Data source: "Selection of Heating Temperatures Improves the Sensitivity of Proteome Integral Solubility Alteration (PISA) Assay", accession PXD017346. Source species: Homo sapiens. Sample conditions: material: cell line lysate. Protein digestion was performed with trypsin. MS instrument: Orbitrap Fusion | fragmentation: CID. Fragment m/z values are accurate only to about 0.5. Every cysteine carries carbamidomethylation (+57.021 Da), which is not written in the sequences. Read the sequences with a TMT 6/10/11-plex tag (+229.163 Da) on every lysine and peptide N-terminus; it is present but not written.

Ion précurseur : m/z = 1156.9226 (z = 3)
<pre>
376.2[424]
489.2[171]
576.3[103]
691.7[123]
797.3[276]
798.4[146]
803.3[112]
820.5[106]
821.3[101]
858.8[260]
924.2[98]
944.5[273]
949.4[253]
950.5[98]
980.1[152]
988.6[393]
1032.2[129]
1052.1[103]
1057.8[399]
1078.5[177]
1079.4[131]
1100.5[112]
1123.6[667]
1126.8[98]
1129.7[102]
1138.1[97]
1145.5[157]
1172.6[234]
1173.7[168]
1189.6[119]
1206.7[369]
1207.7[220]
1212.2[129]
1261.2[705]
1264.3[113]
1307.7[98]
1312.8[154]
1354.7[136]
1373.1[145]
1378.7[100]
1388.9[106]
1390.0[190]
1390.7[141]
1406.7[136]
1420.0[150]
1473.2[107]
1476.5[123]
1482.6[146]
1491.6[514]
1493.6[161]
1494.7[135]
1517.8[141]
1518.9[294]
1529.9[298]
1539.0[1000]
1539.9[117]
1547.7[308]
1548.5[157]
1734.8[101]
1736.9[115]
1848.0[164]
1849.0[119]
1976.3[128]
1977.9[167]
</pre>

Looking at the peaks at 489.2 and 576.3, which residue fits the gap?
With a residue mass of 87.0, serine (S) matches the gap of 87.1.

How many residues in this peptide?
27 residues long.

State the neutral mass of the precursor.
Take the m/z, subtract 1.00728, multiply what remains by 3, and you get 3467.746 Da.

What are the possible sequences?
VVAGQIFLDSEESELESSIQEEEDSLK, very strong

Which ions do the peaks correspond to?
[(376.2, "y1"), (489.2, "y2"), (576.3, "y3"), (797.3, "b6"), (798.4, "b6 iso1"), (803.3, "y5-17 or b13^2"), (820.5, "y5"), (924.2, "b15^2 or y14-18^2"), (944.5, "b7"), (949.4, "y6"), (950.5, "y6 iso1"), (988.6, "b16^2"), (1032.2, "b17^2 or y16-18^2"), (1057.8, "b8"), (1078.5, "y7"), (1079.4, "y7 iso1"), (1172.6, "b9"), (1173.7, "b9 iso1"), (1189.6, "y8-17"), (1206.7, "y8 or y19^2"), (1390.0, "b23^2"), (1406.7, "y10"), (1493.6, "y11"), (1494.7, "y11 iso1"), (1517.8, "b12"), (1547.7, "b26^2")]

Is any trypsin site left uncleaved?
None were missed.